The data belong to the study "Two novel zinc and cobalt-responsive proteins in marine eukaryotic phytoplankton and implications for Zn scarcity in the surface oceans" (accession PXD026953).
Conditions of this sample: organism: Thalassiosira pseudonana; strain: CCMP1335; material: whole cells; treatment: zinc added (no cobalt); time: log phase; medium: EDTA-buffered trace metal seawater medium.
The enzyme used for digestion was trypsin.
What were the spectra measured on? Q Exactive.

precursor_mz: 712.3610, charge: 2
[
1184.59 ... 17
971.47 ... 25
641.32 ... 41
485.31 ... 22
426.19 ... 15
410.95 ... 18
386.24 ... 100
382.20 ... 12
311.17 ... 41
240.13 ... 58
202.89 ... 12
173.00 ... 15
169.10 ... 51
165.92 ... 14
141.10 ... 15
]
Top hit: AAPAAADNAADVPAAK
Estimated probability: 0.90
Formula: C60H98N18O22
Theoretical neutral mass: 1422.7103 Da
Precursor mass error: -2.0 ppm
Intensity explained: 87%
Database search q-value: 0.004
Protein match: Uncharacterized protein (FCP_1, B8CGD3)
Residues: 40-55
Order not fixed by the main ion series: D7-D11, P13-K16
Peak labels:
internal AP-CO 141.10
internal AP 169.10
b3 240.13
b4 311.17
b5 382.20
y4 386.24
internal PAAAD 426.19
y5 485.31
y14²⁺ 641.32
y10 971.47
y13 1184.59